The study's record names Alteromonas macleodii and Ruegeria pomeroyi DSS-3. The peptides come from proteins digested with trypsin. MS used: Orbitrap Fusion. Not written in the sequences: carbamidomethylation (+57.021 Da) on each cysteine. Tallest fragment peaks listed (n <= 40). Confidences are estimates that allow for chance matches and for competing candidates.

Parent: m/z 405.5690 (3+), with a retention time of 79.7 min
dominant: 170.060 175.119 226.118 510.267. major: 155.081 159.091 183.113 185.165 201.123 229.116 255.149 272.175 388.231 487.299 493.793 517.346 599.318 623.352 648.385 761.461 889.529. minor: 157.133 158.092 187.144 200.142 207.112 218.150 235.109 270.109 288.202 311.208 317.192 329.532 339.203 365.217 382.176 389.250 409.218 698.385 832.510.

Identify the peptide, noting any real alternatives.
IDPGALMTLRK (prob. 99%)

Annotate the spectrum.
[(200.142, "y3-NH3++"), (201.123, "a2"), (226.118, "internal PGA"), (229.116, "b2"), (270.109, "internal DPG"), (329.532, "y9+++"), (339.203, "internal PGAL"), (493.793, "y9++"), (517.346, "y4"), (648.385, "y5"), (761.461, "y6"), (832.510, "y7"), (889.529, "y8")]